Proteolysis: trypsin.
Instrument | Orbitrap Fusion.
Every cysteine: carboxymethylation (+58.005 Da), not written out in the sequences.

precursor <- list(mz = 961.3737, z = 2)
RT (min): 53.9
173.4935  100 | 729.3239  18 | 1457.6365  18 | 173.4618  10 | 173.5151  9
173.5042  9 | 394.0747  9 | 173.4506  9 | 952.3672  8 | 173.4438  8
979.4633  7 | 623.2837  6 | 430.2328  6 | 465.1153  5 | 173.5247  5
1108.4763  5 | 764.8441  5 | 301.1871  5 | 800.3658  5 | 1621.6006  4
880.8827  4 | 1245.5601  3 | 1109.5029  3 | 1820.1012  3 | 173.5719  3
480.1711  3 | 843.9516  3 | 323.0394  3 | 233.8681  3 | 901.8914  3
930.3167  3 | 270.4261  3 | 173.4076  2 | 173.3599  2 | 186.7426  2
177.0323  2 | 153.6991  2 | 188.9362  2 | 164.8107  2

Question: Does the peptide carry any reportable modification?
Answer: Nope.

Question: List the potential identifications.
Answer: CCAAPDHEACFAVEGPK [0.99]

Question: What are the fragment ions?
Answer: y3 +GPK 301.1871, y4 +E 430.2328, y9 979.4633, y10 +E 1108.4763, y11 +H 1245.5601, y11^2 623.2837, y13 +PD 1457.6365, y13^2 729.3239, y14^2 +A 764.8441, y15^2 +A 800.3658, y16^2 +C 880.8827, b2 +CC 323.0394, b3 +A 394.0747, b4 +A 465.1153, parent-H2O^2 952.3672

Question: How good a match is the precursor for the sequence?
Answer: The computed m/z is 961.3737; the error is therefore 0.0 ppm.

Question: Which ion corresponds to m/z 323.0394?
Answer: The peak at m/z 323.0394 is b2: the first 2 residues (CC), charge 1+.